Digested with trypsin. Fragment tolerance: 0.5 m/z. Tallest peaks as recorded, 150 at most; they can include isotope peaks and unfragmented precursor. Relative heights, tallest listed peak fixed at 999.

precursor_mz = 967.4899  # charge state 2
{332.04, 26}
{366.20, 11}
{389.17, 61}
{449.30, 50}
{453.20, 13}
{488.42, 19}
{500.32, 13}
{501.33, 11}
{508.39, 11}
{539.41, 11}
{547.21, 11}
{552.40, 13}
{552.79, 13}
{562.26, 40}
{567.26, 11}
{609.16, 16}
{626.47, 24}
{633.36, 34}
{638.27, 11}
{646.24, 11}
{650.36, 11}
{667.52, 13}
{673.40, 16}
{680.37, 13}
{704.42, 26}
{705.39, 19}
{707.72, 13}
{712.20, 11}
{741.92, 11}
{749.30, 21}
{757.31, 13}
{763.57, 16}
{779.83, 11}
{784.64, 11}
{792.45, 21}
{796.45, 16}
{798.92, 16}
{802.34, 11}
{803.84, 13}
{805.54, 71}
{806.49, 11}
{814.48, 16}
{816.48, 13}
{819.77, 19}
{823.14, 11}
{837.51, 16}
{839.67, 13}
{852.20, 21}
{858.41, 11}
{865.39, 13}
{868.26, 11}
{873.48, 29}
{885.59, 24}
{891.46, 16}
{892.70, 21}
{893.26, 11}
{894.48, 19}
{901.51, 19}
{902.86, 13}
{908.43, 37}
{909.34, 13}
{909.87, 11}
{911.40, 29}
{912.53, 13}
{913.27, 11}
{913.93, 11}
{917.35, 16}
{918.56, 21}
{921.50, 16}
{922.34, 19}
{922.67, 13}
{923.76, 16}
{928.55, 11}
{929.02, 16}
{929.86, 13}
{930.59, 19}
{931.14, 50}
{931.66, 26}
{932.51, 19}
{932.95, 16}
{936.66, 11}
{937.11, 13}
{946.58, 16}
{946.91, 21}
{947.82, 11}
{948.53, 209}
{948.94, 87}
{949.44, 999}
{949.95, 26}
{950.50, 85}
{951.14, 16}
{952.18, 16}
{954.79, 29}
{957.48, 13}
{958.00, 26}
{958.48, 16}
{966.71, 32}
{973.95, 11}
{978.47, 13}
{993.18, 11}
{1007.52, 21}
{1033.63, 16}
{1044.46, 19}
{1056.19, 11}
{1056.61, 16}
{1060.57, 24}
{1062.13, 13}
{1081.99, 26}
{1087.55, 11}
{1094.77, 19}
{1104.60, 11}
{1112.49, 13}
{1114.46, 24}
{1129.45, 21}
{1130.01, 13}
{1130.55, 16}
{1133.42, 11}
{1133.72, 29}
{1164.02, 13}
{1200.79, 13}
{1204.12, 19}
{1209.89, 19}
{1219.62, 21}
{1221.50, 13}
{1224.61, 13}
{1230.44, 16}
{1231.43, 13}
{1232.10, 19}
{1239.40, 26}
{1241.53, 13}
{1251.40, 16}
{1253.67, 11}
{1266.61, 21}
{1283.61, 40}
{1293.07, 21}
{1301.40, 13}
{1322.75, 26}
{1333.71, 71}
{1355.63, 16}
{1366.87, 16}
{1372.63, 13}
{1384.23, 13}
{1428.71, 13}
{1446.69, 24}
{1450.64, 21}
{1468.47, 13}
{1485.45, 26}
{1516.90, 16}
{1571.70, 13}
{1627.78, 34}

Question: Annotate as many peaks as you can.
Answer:
mz,ion
449.30,y_4
562.26,y_5 +L
633.36,y_6 +A
704.42,y_7 +A
805.54,y_8 +T
918.56,y_9 +I
1219.62,y_12 +DAD
1333.71,y_13 +N
1446.69,y_14 +L
332.04,b_3 +(ac)-AFA
389.17,b_4 +G
1129.45,b_11
1627.78,b_17
1283.61,b_13-H2O
873.48,a_9
806.49,y_8 isotope

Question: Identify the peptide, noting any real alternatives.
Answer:
1) (ac)-AFAGVLNDADITAALAAC(cam)K (99%)

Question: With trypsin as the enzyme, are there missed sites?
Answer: No missed cleavages.

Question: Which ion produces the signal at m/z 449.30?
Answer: m/z 449.30 is identified as y_4, representing the last 4 residues (AACK), charge 1+.